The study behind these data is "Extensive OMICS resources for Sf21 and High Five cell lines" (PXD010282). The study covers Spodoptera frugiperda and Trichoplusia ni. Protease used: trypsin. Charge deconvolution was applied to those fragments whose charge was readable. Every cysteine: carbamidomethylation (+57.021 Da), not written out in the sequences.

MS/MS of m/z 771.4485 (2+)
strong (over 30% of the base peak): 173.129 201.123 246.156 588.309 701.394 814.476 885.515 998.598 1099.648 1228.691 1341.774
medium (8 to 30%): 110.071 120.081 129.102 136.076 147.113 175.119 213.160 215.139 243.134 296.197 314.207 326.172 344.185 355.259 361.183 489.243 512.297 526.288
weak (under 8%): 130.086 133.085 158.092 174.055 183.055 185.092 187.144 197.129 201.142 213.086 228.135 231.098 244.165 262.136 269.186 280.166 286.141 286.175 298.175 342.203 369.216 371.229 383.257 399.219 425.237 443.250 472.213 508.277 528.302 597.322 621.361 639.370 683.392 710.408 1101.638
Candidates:
1. TVLETLALLVQDAR	confident
PTMs: none
Calculated monoisotopic mass: 1540.8825 Da
Share of listed intensity explained: 79%
Order not fixed by the main ion series: T1-V2
Labelled peaks: 158.092: y1-NH3, 173.129: a2, 175.119: y1, 187.144: int. TL-CO, 197.129: int. TL-H2O, 201.123: b2, 213.086: int. ET-H2O, 213.160: int. VL, 215.139: int. TL, 228.135: int. VQ, 231.098: int. ET, 243.134: int. LE, 246.156: y2, 286.175: int. TLA, 296.197: b3-H2O, 314.207: b3, 342.203: int. VLE, 361.183: y3, 425.237: b4-H2O, 443.250: b4, 472.213: y4-NH3, 489.243: y4, 526.288: b5-H2O, 588.309: y5, 639.370: b6-H2O, 701.394: y6, 710.408: b7-H2O, 814.476: y7, 885.515: y8, 998.598: y9, 1099.648: y10, 1228.691: y11, 1341.774: y12